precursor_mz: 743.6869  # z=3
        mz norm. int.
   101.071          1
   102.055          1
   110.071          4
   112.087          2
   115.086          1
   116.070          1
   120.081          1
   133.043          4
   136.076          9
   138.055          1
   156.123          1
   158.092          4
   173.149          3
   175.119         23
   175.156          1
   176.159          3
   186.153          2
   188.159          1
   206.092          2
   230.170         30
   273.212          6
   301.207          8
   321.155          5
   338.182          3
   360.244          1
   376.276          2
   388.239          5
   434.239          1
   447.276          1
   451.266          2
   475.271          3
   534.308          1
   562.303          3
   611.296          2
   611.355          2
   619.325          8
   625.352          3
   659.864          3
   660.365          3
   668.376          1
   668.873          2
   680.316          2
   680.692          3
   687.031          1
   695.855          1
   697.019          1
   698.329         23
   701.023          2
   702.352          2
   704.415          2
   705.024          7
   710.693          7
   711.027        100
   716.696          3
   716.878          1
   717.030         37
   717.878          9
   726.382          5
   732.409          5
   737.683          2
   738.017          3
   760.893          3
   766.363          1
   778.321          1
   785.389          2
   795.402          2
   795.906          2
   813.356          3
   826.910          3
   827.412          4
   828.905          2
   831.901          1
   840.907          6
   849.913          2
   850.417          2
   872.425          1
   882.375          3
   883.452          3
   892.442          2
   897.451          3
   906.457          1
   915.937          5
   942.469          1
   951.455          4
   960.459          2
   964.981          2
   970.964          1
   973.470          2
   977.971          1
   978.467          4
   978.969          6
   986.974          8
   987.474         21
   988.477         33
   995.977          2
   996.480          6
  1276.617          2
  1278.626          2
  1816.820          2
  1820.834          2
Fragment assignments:
- prec-H3PO4³⁺, 711.03
- intact tag, 230.17
- y1, 175.12
- y5, 698.33
- Imm-Y, 136.08
- b5, 619.33
- b1, 301.21
- b12-H3PO4²⁺, 840.91
- a1, 273.21
- y2-NH3, 321.16
- b6, 732.41
- y14-H3PO4²⁺, 915.94
- b2, 388.24
- y1-NH3, 158.09
- Imm-C(cam), 133.04
- b13-H3PO4²⁺, 897.45
- y6, 813.36
- b8²⁺, 625.35
- y7-H3PO4, 882.38
- b3, 475.27
- y2, 338.18
- b11-H3PO4²⁺, 760.89
- b9-H3PO4²⁺+i, 660.37
- b9-H3PO4²⁺, 659.86
- prec-NH3³⁺, 738.02
- b4, 562.30
- y3, 451.27
- Imm-R-NH3, 112.09
- y12-H3PO4²⁺, 828.91
- a6, 704.42
- b7, 892.44
- y11-H3PO4²⁺, 785.39
- prec-H2O³⁺, 737.68
- y4, 611.30
- y5-H2O, 680.32
- y13-H3PO4²⁺, 872.43
- a3, 447.28
- b10²⁺, 766.36
- a4, 534.31
- y3-NH3, 434.24
- a2, 360.24
Proposed sequence: (tmt)-ASSSGLC(cam)K(tmt)S(ph)DSC(cam)LYR [99%]
Precursor mass error: +0.7 ppm
Share of listed intensity explained: 56%
Backbone bonds with an ion: 14 of 14
Protein's organism: Rattus norvegicus

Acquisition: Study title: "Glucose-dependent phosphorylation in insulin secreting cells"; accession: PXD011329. Sample source (organism): Rattus norvegicus. Conditions of this sample: strain: INS-1E; material: cell lysate; medium: Krebs-Ringer bicarbonate HEPES buffer; extract: TiO2 phosphopeptide-enriched; multiplexed conditions: high glucose 16.7 mM and low glucose 2.5 mM at 5, 30 and 60 min. Peptides were generated by digestion with trypsin. The experiment used LTQ Orbitrap Elite as its mass spectrometer.